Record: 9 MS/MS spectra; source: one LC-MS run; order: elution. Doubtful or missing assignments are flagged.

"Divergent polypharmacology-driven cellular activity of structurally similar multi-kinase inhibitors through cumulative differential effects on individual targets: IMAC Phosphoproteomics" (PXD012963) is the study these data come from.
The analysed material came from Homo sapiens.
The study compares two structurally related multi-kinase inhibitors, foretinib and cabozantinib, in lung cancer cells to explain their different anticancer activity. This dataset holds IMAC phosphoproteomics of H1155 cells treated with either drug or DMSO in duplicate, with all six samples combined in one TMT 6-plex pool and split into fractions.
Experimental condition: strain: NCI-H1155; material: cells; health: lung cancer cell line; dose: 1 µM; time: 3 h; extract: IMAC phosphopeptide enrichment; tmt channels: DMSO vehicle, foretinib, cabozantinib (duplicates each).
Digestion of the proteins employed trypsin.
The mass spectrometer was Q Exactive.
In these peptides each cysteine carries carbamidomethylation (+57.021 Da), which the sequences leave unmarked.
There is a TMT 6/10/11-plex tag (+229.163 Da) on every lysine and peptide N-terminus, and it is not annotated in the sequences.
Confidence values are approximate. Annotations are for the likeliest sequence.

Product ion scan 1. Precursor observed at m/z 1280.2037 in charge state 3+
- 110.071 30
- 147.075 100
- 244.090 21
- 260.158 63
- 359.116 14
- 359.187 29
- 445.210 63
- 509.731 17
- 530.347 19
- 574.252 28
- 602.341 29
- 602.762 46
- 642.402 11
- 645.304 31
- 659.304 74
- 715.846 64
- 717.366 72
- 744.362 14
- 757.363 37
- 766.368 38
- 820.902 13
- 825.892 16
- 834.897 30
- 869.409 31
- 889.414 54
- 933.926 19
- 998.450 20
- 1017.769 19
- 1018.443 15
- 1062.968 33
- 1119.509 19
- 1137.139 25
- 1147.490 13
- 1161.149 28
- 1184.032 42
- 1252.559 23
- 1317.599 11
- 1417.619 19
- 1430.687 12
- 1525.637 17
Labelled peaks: y1 (147.075); y2 (260.158); b3 (602.341); b4 (717.366); b4(2+) (359.187); b6 (889.414); b6(2+) (445.210); b7(2+) (509.731); b8 (1147.490); b8(2+) (574.252); b9(2+) (602.762); b10 (1317.599); b10(2+) (659.304); b11 (1430.687); b11(2+) (715.846); b12(2+) (766.368); b13(2+) (834.897); b5-17 (757.363); b13-18(2+) (825.892); b14-98(2+) (869.409); b15-98(2+) (933.926); b16-98(2+) (998.450); b17-98(2+) (1062.968); b18-98(2+) (1119.509); b19-98(2+) (1184.032); b20-98(2+) (1252.559); b23-98(2+) (1417.619); int(QD) (244.090); int(ADDG) (359.116); immonium H (110.071)
Interpretation: TRDDGDEEGLLTHS(ph)EEELEHSQDTDADDGALQ picked at isotope +2 [75%] or TRDDGDEEGLLT(ph)HSEEELEHSQDTDADDGALQ picked at isotope +2 [25%]

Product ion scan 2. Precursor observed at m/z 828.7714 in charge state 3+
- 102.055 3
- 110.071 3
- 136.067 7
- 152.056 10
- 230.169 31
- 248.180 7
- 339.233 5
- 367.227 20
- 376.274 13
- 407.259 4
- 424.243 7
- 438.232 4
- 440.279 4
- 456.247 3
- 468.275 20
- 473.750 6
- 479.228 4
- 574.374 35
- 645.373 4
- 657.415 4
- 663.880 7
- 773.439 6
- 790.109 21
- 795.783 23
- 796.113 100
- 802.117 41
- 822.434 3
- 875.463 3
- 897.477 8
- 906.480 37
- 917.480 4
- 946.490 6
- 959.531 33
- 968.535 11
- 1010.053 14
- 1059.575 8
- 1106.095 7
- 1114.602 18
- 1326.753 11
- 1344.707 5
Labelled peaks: y1 (376.274); y3 (574.374); y5(2+) (456.247); b1 (367.227); b2 (468.275); b5 (875.463); b5(2+) (438.232); b6 (946.490); b6(2+) (473.750); b7 (1059.575); y4-98 (657.415); y5-98(2+) (407.259); y10-98 (1326.753); y10-98(2+) (663.880); y15-98(2+) (959.531); y16-98(2+) (1010.053); b14-98(2+) (906.480); a1 (339.233); a2 (440.279); p-98(3+) (795.783); p-18(3+) (822.434); int(PFYA) (479.228); immonium E (102.055); immonium H (110.071); cleaved tag (230.169); p-98(3+) iso1 (796.113)
Interpretation: HTPFYALPSSLERT(ph)PTK picked at isotope +1 [95%]

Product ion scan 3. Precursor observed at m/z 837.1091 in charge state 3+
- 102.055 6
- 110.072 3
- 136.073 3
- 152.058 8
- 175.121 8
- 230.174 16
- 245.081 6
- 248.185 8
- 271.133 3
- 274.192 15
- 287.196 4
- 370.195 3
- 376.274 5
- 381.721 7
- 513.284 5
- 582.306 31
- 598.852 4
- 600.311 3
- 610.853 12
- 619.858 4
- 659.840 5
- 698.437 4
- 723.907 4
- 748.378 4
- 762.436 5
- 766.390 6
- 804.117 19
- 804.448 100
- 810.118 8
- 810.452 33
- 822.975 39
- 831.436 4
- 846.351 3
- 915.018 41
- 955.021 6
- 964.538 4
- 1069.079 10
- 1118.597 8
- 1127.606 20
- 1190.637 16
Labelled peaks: y1 (175.121); y2 (274.192); y8 (964.538); y10 (1190.637); y12(2+) (822.975); y14(2+) (915.018); b1 (287.196); b3 (513.284); b8(2+) (659.840); b4-98 (582.306); b6-98 (766.390); b6-18 (846.351); b8-98(2+) (610.853); b10-98(2+) (723.907); b14-98(2+) (955.021); b16-98(2+) (1069.079); b17-98(2+) (1118.597); p-98(3+) (804.117); immonium E (102.055); p-98(3+) iso1 (804.448)
Interpretation: GPES(ph)PSPKPEYSVIVEVR picked at isotope +1 [90%] or GPESPS(ph)PKPEYSVIVEVR picked at isotope +1 [5%]

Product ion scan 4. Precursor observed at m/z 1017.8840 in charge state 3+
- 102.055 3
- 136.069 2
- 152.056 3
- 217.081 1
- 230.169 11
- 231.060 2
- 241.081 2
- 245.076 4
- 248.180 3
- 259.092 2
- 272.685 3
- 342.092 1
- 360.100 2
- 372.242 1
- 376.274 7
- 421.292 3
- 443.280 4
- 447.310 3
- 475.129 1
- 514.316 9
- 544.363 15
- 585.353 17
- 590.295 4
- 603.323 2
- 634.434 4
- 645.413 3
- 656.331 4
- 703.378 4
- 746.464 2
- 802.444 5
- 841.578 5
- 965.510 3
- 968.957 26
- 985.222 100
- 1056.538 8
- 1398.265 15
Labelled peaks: y1 (376.274); y5 (841.578); y5(2+) (421.292); b4 (590.295); b5 (703.378); b6 (802.444); b7 (965.510); y7-98(2+) (634.434); b15-98(2+) (1056.538); immonium E (102.055); cleaved tag (230.169)
Interpretation: SSGEIVYCGQVFEKS(ph)PLRVK picked at isotope +1 [90%]

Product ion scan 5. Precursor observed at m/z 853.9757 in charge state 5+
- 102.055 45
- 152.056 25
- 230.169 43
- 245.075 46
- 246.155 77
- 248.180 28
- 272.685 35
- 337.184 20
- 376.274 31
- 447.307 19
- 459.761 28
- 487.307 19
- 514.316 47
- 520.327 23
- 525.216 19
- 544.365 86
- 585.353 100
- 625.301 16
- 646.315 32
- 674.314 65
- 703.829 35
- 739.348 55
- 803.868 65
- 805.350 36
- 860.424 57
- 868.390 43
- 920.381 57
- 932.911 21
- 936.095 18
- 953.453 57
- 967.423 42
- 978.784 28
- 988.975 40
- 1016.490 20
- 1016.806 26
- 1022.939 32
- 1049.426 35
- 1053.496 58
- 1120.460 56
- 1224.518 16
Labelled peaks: y2 (246.155); y6(2+) (459.761); y9(2+) (646.315); y10(2+) (703.829); y11(2+) (739.348); y12(2+) (803.868); y13(2+) (868.390); y14(2+) (932.911); b4 (674.314); b5 (805.350); b6 (920.381); b7 (1049.426); b8 (1120.460); b11(2+) (860.424); b13(2+) (953.453); b14(2+) (988.975); b15(2+) (1053.496); y15-98(2+) (967.423); y20-98(2+) (1224.518); int(ED) (245.075); int(EK) (487.307); immonium E (102.055); cleaved tag (230.169)
Interpretation: AEEDMDEAIEKGEAEQS(ph)EEEADEEDKAEDAR picked at isotope +1 [95%]

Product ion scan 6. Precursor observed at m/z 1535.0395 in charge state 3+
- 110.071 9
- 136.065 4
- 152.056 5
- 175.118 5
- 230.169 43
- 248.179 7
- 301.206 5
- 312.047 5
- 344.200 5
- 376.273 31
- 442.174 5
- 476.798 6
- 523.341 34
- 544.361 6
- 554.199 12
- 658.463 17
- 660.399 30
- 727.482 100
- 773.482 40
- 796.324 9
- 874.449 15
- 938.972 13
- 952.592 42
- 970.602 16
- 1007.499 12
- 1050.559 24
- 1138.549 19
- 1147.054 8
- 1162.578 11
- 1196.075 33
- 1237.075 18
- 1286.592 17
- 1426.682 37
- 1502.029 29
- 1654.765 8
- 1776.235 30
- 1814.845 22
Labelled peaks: y1 (376.273); y2 (523.341); y3 (660.399); y4 (773.482); y7 (1162.578); y9 (1426.682); y12 (1814.845); b1 (301.206); b2 (658.463); b5 (1050.559); y18-18(2+) (1237.075); b3-98 (727.482); b5-98 (952.592); b5-98(2+) (476.798); b13-98(2+) (938.972); b16-98(2+) (1138.549); b17-98(2+) (1196.075); immonium H (110.071); cleaved tag (230.169)
Interpretation: AKS(ph)PQPPVEEEDEHFDDTVVCLDTYNCDLHFK picked at isotope +1 [90%]

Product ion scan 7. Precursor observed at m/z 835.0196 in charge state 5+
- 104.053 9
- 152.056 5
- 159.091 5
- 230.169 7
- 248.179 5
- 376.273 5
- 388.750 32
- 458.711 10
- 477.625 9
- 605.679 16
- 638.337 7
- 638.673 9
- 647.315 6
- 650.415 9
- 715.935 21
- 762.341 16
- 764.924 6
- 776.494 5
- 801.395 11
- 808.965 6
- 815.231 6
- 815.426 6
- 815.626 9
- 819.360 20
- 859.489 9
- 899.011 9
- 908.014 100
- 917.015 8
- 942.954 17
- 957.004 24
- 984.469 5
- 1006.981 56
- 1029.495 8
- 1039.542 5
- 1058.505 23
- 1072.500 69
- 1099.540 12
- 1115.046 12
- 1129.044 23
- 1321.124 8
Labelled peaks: y4 (776.494); y4(2+) (388.750); y8(2+) (764.924); y12(2+) (957.004); y12(3+) (638.337); b4 (647.315); b5 (762.341); b6 (819.360); b8 (1029.495); b12(2+) (801.395); b15(2+) (942.954); b16(2+) (1006.981); b17(2+) (1072.500); b18(2+) (1129.044); b22(2+) (1321.124); y7-98(2+) (650.415); y8-98(2+) (715.935); y10-98(2+) (808.965); y11-98(2+) (859.489); y12-98(2+) (908.014); immonium M (104.053); immonium W (159.091); cleaved tag (230.169); y12(3+) iso1 (638.673)
Interpretation: SQSDDGPIMWVRPGEQMIPTADMPKS(ph)PFKR picked at isotope +2 [90%]

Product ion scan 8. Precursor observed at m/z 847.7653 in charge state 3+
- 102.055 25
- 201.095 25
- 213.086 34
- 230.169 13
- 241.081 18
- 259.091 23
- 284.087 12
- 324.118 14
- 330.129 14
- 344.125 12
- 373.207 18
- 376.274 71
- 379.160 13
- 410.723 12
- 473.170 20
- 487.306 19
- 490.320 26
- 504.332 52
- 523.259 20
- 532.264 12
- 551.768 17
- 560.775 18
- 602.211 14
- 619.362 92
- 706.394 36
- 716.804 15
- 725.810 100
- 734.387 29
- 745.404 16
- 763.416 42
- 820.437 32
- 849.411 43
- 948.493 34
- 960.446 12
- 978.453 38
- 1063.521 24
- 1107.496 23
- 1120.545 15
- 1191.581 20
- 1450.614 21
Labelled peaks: y1 (376.274); y15(2+) (978.453); b4 (745.404); b8 (1120.545); immonium E (102.055); cleaved tag (230.169)
Interpretation: ELICGACSDVSRAQMCPK picked at isotope +1 [40%] or another sequence or form [60%]

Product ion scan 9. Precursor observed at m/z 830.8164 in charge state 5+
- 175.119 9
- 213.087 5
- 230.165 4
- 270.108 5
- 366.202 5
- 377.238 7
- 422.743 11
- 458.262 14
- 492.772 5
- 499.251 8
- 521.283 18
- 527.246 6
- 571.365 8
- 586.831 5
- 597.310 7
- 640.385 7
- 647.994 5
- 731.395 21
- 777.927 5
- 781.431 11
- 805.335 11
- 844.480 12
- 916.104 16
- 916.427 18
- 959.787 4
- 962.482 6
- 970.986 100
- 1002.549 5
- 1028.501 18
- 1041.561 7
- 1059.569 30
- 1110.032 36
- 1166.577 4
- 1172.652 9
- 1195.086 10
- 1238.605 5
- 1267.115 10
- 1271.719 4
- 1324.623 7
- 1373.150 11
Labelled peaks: y1 (175.119); y5 (597.310); y7 (781.431); y12(2+) (777.927); y15(2+) (970.986); y16(2+) (1028.501); y17(2+) (1110.032); y18(2+) (1166.577); y19(2+) (1195.086); y20(2+) (1238.605); y21(2+) (1267.115); y22(2+) (1324.623); y23(2+) (1373.150); b3 (571.365); b4 (731.395); b5 (844.480); b7 (1002.549); b8 (1059.569); b9 (1172.652); b10 (1271.719); y15-17(2+) (962.482); b8-18 (1041.561); int(PD) (213.087); int(PDG) (270.108); int(PDGSGI) (527.246)
Interpretation: VLECLASGIVMPDGSGIYDPCEKEATDAIGHLDR picked at isotope +3 [99%]